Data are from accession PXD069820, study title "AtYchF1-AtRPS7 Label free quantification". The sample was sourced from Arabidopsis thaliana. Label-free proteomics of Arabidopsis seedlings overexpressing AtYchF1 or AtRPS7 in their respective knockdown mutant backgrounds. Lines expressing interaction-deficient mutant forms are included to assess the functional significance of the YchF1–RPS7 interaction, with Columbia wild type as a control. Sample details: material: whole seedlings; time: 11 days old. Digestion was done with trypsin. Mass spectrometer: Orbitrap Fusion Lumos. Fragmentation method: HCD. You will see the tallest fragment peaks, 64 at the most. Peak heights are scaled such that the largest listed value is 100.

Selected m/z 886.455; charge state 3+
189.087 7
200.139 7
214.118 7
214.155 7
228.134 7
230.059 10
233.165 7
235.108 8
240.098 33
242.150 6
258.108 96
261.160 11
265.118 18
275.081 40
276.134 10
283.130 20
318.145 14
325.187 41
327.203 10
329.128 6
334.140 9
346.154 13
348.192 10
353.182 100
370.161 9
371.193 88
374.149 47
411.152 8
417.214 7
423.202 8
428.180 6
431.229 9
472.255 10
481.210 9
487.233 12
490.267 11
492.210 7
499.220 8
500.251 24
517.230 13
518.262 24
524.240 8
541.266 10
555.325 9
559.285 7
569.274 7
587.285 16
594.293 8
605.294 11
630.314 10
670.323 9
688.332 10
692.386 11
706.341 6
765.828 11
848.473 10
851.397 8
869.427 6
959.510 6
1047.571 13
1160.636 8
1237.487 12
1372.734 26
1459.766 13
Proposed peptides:
1. C[Carbamidomethyl]NVLVNIEQQSPDIAQGVHGHLTK, high
Mods: carbamidomethylation on C1 | Calculated monoisotopic mass: 2656.3391 Da | Share of listed intensity explained: 40% | Bonds covered: 9 of 23 | Residues the ladder does not order: C1-N2, V5-Q10, P12-I14, A15-Q16, G17-V18, G20-K24
Interpreted peaks: 275.08 b2 | 327.20 int. NVL | 346.15 a3 | 353.18 int. IEQ-18 | 371.19 int. IEQ | 374.15 b3 | 428.18 int. QSPD | 487.23 b4 | 555.33 y5 | 569.27 b5-17 | 692.39 y6 | 848.47 y8 | 959.51 y9-17 | 1047.57 y10 | 1372.73 y13 | 1459.77 y14